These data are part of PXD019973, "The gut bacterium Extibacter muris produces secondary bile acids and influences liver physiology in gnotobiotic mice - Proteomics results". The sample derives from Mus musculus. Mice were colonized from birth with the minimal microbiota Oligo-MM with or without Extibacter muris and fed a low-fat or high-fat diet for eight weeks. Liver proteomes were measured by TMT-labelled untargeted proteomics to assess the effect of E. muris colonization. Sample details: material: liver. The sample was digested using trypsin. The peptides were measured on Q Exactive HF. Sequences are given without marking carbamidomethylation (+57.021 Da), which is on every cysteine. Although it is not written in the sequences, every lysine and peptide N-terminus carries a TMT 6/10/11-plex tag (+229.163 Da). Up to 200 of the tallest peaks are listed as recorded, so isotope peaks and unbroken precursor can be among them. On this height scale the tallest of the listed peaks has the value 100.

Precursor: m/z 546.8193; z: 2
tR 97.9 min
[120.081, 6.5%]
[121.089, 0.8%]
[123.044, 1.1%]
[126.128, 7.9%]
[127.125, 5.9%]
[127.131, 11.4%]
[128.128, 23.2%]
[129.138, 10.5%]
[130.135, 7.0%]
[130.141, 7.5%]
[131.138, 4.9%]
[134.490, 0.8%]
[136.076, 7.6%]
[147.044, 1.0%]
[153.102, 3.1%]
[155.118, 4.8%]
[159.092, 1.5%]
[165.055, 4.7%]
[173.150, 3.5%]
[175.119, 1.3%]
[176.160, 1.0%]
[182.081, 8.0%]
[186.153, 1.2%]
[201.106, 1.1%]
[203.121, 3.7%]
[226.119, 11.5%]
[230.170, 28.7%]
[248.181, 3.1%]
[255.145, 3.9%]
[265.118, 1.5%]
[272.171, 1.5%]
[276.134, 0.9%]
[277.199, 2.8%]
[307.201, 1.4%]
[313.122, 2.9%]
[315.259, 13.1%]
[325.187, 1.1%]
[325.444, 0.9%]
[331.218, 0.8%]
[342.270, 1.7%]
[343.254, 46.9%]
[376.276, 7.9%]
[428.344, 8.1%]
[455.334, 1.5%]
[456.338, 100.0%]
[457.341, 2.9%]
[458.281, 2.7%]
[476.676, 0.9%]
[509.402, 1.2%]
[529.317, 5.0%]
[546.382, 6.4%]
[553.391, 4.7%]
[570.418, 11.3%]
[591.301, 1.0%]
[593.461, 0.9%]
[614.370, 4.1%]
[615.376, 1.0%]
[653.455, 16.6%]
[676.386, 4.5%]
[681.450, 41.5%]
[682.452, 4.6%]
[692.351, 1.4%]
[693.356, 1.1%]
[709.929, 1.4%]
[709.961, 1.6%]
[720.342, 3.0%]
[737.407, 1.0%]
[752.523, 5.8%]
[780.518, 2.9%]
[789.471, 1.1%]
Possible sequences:
  LLPQVMY | 98%
PTMs: only the fixed ones | Elemental formula: C49[13C]4H86N9[15N]O12S | Calculated mass: 1091.6252 Da | Mass error: -1.0 ppm | Matched intensity: 77% | Bond coverage: 6 of 6 | Protein match: Acidic leucine-rich nuclear phosphoprotein 32 family member A (Anp32a, O35381) | Location: 138-144 | Organism: Mus musculus
Fragment annotation:
reporter	126.128
reporter	127.125
reporter	127.131
reporter	128.128
reporter	129.138
reporter	130.135
reporter	130.141
reporter	131.138
Imm-Y	136.076
y1+	182.081
internal-PQ	226.119
tag ion	230.170
y2+	313.122
a1+	315.259
internal-PQV	325.187
b1+	343.254
a2+	428.344
b2+	456.338
b2+ isotope	457.341
b3+	553.391
a4+	653.455
b4+	681.450
b4+ isotope	682.452
a5+	752.523
b5+	780.518